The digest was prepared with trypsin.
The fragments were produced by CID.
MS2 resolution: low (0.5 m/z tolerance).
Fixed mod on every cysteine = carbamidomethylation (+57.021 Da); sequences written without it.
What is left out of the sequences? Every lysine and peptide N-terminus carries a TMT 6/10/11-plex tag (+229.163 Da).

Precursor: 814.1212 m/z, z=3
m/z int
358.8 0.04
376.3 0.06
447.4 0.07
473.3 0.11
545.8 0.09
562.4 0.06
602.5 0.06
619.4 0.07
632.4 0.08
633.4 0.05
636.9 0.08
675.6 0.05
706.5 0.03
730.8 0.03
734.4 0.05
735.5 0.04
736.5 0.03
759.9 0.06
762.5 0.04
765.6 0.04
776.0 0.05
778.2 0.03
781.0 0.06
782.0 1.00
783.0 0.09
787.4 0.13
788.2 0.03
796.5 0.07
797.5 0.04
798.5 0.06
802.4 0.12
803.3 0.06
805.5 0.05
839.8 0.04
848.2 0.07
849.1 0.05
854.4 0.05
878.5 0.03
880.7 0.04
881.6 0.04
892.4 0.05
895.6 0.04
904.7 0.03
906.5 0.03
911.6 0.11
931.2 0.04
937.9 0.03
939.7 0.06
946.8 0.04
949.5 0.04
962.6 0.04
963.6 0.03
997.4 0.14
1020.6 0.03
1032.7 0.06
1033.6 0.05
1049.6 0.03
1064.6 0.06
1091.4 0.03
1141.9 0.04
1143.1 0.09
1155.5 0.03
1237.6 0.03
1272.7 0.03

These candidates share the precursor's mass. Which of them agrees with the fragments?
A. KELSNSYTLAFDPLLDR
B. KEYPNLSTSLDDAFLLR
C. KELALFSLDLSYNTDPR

Candidate B. b and y ions matched: 6 for A, 16 for B and 3 for C.

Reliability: secure
Peak assignments: [(734.4, "y6"), (962.6, "y8"), (1049.6, "y9"), (1237.6, "y11"), (545.8, "b5^2+"), (796.5, "b10^2+"), (911.6, "b12^2+"), (1020.6, "b14^2+"), (636.9, "b7-H2O^2+"), (787.4, "b10-H2O^2+")]